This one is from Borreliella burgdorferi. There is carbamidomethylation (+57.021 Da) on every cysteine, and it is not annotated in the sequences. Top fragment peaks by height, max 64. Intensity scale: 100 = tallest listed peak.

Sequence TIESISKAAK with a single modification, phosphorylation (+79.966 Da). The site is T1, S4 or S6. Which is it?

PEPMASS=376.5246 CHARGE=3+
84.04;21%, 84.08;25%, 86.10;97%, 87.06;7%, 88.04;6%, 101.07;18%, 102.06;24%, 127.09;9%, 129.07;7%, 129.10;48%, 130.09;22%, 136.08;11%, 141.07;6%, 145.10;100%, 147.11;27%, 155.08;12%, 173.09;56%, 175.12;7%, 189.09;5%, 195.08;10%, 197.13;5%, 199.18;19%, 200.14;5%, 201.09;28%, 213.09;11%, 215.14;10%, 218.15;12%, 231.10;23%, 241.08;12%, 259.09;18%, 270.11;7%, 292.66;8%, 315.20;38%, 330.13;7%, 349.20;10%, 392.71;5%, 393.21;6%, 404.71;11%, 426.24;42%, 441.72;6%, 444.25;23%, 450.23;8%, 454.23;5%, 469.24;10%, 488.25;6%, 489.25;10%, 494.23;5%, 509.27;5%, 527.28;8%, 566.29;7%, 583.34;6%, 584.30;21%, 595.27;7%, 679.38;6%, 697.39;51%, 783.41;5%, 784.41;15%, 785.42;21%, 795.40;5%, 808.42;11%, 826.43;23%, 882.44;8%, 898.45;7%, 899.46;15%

y6(2+) at 349.20, y5 at 584.30 and y6 at 697.39 will fit S6 but will not fit S4. Supporting ion data: y5 at 584.30, y6 at 697.39 and y7 at 784.41. Fit: S6, not T1. The site is S6, that is, TIESIS(+79.97)KAAK.

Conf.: 0.95
Peaks accounted for: 84.04 -> imm E-H2O, 84.08 -> imm K-NH3, 86.10 -> imm L/I, 102.06 -> imm E, 129.10 -> y1-H2O, 130.09 -> y1-NH3, 145.10 -> y3(2+), 147.11 -> y1, 197.13 -> b2-H2O, 200.14 -> y2-H2O, 215.14 -> b2, 218.15 -> y2, 292.66 -> y5(2+), 349.20 -> y6(2+), 392.71 -> y7(2+), 566.29 -> y5-H2O, 584.30 -> y5, 679.38 -> y6-H2O, 697.39 -> y6, 784.41 -> y7